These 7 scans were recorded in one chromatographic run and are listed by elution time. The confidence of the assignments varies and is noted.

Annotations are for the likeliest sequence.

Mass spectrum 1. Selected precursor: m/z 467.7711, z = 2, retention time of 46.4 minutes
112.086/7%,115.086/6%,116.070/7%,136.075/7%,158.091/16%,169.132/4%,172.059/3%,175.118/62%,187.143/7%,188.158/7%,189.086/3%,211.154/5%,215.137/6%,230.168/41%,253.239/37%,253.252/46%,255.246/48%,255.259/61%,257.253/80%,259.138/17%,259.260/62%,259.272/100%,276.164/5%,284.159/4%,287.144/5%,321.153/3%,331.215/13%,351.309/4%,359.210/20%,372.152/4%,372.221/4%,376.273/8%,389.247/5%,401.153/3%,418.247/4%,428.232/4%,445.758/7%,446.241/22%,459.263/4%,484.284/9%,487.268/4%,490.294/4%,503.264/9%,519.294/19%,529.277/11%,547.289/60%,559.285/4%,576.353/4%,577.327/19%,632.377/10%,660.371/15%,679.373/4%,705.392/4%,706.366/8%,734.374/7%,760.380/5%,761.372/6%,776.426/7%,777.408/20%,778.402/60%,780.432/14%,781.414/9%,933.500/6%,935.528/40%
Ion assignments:
175.118 → y1
679.373 → y5
484.284 → b4
158.091 → y1-NH3
321.153 → y2-NH3
459.263 → prec-NH3²⁺
112.086 → imm R-NH3
136.075 → imm Y
Proposed peptides:
* RVVEIYR (confidence 25%)
* other (confidence 75%)

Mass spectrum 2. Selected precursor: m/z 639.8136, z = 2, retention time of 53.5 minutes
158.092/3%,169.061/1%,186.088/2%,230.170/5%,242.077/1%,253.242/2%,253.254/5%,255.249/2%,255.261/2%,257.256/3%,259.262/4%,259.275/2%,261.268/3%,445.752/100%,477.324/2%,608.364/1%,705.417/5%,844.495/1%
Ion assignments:
477.324 → y2
608.364 → y3
705.417 → y4
186.088 → b2
169.061 → b2-NH3
158.092 → a2
230.170 → tag ion
Proposed peptides:
* NADGSEPMK[TMT6plex]T (confidence 90%)
Formula: C49[13C]4H88N13[15N]O20S; Share of listed intensity explained: 13%; Bonds covered: 4 of 9; Protein match: 26S proteasome complex subunit SEM1 (MGAL_10B017475, A0A8B6F6G5); Residues the ladder does not order: N1-A2, D3-E6, K9-T10

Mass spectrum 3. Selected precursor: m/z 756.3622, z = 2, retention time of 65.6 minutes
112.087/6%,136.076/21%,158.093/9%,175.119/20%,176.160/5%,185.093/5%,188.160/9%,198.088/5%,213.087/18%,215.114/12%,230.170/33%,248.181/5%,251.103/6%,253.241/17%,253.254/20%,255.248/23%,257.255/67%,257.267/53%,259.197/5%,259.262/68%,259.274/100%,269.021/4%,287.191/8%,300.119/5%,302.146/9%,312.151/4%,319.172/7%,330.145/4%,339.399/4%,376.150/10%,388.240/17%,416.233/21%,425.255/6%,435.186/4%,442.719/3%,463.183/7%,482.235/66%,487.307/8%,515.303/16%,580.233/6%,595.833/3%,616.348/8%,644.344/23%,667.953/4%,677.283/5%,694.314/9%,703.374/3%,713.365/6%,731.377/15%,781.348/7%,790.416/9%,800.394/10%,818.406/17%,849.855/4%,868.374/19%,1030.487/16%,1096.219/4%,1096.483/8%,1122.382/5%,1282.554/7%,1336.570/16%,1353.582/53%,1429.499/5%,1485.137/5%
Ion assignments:
175.119 → y1
319.172 → y3
482.235 → y4
694.314 → y6
781.348 → y7
868.374 → y8
1096.483 → y10
287.191 → b1
416.233 → b2
515.303 → b3
644.344 → b4
731.377 → b5
818.406 → b6
1030.487 → b8
158.093 → y1-NH3
215.114 → y2-NH3
302.146 → y3-NH3
580.233 → y5-NH3
677.283 → y6-NH3
713.365 → b5-H2O
800.394 → b6-H2O
259.197 → a1
388.240 → a2
487.307 → a3
616.348 → a4
790.416 → a6
300.119 → internal-SPD
376.150 → internal-PDY
463.183 → internal-SPDY
112.087 → imm R-NH3
136.076 → imm Y
230.170 → tag ion
Proposed peptides:
* [TMT6plex]-GEVESSPDYSGR (confidence 99%)
Formula: C60[13C]4H99N16[15N]O25; Share of listed intensity explained: 45%; Bonds covered: 9 of 11; Protein match: ZP domain-containing protein (MGAL_10B089244, A0A8B6GJD2); Residues the ladder does not order: P7-D8, S10-G11

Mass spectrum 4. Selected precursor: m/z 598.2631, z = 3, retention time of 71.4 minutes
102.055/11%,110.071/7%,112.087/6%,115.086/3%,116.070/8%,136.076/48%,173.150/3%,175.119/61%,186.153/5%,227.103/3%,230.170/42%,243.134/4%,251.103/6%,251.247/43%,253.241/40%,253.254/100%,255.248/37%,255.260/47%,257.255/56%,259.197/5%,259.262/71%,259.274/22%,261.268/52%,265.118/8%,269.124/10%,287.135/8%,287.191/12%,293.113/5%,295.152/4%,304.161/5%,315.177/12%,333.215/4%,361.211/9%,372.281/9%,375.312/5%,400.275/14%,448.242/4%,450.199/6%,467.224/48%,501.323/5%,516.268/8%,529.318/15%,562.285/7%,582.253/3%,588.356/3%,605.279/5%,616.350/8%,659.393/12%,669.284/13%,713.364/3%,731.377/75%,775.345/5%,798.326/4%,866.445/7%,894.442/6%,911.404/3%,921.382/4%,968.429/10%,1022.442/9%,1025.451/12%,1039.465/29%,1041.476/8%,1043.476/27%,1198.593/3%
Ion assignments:
175.119 → y1
516.268 → y4
775.345 → y7
361.211 → b1
448.242 → b2
562.285 → b3
921.382 → b6
295.152 → y2-NH3
333.215 → a1
102.055 → imm E
110.071 → imm H
112.087 → imm R-NH3
230.170 → tag ion
Proposed peptides:
* [TMT6plex]-MSNEDDPSGN[Deamidated]GFHR (confidence 40%)
* other (confidence 60%)

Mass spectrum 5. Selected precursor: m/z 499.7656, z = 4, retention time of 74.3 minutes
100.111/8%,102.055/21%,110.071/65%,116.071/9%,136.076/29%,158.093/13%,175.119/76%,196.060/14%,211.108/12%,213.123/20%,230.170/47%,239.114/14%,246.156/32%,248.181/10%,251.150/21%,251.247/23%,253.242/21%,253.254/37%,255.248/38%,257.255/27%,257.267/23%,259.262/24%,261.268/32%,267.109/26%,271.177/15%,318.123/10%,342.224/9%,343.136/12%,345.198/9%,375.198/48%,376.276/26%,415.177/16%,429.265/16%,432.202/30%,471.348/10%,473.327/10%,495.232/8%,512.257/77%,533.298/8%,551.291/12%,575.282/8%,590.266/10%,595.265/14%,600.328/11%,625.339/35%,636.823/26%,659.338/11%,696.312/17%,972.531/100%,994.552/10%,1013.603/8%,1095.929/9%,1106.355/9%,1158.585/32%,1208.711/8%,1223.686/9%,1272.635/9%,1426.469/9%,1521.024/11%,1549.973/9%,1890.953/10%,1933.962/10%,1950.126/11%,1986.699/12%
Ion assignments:
175.119 → y1
246.156 → y2
375.198 → y3
512.257 → y4
625.339 → y5
972.531 → b6
551.291 → b7²⁺
1158.585 → b8
1272.635 → b9
636.823 → b9²⁺
158.093 → y1-NH3
495.232 → y4-NH3
102.055 → imm E
110.071 → imm H
230.170 → tag ion
Proposed peptides:
* [TMT6plex]-RQLTEN[Deamidated]EGNVLHEAR (confidence 95%)
Formula: C80[13C]4H139N26[15N]O29; Share of listed intensity explained: 44%; Bonds covered: 9 of 14; Protein match: VWFD domain-containing protein (MGAL_10B075027, A0A8B6DL53); Residues the ladder does not order: R1-N6

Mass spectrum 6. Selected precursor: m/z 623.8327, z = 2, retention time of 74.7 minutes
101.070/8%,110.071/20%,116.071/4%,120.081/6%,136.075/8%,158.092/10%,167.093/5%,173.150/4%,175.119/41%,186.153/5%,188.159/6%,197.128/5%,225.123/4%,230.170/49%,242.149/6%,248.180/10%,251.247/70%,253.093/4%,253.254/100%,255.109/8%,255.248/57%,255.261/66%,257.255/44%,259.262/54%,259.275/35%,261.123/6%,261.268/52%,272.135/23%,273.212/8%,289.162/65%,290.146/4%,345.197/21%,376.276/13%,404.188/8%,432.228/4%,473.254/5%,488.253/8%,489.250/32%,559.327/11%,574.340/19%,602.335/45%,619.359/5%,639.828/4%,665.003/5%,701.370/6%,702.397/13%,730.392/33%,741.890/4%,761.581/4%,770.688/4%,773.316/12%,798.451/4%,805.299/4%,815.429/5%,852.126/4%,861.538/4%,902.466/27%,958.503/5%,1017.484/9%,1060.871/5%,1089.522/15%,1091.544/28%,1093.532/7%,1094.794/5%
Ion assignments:
175.119 → y1
289.162 → y2
404.188 → y3
815.429 → y7
902.466 → y8
345.197 → b1
432.228 → b2
489.250 → b3
602.335 → b4
730.392 → b5
958.503 → b7
158.092 → y1-NH3
272.135 → y2-NH3
574.340 → a4
702.397 → a5
101.070 → imm Q
230.170 → tag ion
Proposed peptides:
* [TMT6plex]-DSGLQIN[Deamidated]NR (confidence 99%)
Formula: C48[13C]4H88N15[15N]O19; Share of listed intensity explained: 35%; Bonds covered: 8 of 8; Protein match: RNA helicase (MGAL_10B055358, A0A8B6C6W9); Residues the ladder does not order: none

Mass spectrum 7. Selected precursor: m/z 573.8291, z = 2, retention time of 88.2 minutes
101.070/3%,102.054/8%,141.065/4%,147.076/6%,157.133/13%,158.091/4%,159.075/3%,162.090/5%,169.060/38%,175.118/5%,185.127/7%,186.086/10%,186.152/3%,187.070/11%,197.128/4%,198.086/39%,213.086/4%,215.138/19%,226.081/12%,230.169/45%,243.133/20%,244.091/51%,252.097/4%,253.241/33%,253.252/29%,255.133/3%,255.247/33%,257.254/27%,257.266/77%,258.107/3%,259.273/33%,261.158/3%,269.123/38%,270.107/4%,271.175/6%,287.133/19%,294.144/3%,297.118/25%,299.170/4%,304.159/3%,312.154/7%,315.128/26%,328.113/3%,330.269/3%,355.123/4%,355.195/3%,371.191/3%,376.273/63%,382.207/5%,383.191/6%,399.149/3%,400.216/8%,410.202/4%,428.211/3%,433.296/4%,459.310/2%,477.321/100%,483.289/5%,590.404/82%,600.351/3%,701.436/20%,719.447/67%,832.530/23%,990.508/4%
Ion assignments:
376.273 → y1
477.321 → y2
590.404 → y3
719.447 → y4
832.530 → y5
187.070 → b2
244.091 → b3
315.128 → b4
428.211 → b5
459.310 → y2-H2O
701.436 → y4-H2O
169.060 → b2-H2O
226.081 → b3-H2O
297.118 → b4-H2O
410.202 → b5-H2O
102.054 → a1
159.075 → a2
287.133 → a4
400.216 → a5
157.133 → internal-AL-CO
185.127 → internal-AL
186.086 → internal-GGA
197.128 → internal-LT-H2O
215.138 → internal-LT
243.133 → internal-LE
299.170 → internal-GGAL
371.191 → internal-GALE
230.169 → tag ion
Proposed peptides:
* EGGALELTK[TMT6plex] (confidence 99%)
Formula: C47[13C]4H88N11[15N]O17; Share of listed intensity explained: 62%; Bonds covered: 7 of 8; Protein match: Solute carrier family 25 (Mitochondrial phosphate transporter), member 3 (MGAL_10B006256, A0A8B6FIW7); Residues the ladder does not order: E1-G2

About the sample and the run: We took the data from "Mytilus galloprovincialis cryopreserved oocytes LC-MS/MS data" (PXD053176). Biological source: Mytilus galloprovincialis. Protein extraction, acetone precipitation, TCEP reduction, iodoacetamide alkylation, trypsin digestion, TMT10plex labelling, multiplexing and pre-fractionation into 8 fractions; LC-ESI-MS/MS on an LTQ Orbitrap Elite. Recorded for this sample: material: oocytes; multiplexed conditions: seawater control, DMSO 1.5 M, ethylene glycol 1.5 M, each cryoprotectant with flash freezing or monitored slow freezing; fraction: 1. The protein sample was treated with trypsin for digestion. Tandem mass spectra were obtained on LTQ Orbitrap Elite.